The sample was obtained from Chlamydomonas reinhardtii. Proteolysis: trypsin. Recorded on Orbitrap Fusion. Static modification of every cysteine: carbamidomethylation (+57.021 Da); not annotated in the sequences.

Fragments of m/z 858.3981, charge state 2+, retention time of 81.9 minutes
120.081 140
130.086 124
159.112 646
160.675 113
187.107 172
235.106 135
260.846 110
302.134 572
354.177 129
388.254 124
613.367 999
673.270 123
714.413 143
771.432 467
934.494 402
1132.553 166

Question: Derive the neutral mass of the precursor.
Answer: The expression (m/z − 1.00728) × 2 evaluates to 1714.782 Da.

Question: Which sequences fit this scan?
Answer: SVDFADM[Oxidation]YGTPQQLK
Estimated probability: 0.99

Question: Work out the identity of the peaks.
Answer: {"y3": 388.254, "y5": 613.367, "y6": 714.413, "y7": 771.432, "y8": 934.494, "b2": 187.107, "b3": 302.134, "y1-NH3": 130.086, "y10-CH4SO": 1132.553, "a2": 159.112, "int PQQ": 354.177, "imm. F": 120.081}

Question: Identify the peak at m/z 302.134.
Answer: You are looking at b3 at m/z 302.134, which corresponds to the first 3 residues (SVD), charge 1+.

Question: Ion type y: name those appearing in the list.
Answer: y3, y5, y6, y7 and y8.